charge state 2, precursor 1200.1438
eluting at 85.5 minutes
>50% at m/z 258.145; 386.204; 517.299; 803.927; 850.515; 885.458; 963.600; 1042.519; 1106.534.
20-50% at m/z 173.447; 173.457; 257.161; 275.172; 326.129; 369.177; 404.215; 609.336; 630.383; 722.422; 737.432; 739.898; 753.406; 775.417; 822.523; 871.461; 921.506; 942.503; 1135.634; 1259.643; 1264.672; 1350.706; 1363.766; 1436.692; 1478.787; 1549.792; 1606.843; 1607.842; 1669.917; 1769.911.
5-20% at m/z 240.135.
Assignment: KIGVTTHLIGDEVDAGYIIEQK (99%)
Modifications: none
Formula: C107H175N27O35
Explained intensity: 62%
Organism: Fusobacterium nucleatum
Neutral mass: 2398.273 Da
Order taken from the database: K1-H7, G10-V13, Q21-K22
Peaks accounted for:
y(2) 275.17
y(3) 404.22
y(4) 517.30
y(5) 630.38
y(8) 921.51
y(13) 1436.69
b(7) 737.43
b(8) 850.52
b(9) 963.60
b(13) 1363.77
b(14) 1478.79
b(14) 2+ 739.90
b(15) 2+ 775.42
b(16) 1606.84
b(16) 2+ 803.93
b(17) 1769.91
b(17) 2+ 885.46
y(2)-H2O 257.16
y(2)-NH3 258.15
y(3)-H2O 386.20
a(8) 822.52
b(16) isotope 1607.84

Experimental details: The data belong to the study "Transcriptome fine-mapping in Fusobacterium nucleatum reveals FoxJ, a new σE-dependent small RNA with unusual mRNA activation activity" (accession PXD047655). Derived from Fusobacterium nucleatum subsp. nucleatum ATCC 23726. Sample conditions: strain: ATCC 23726; material: cells; genome: NZ_CP028109.1. The protease here was trypsin. Instrument used: Orbitrap Fusion. Fragmentation used: HCD.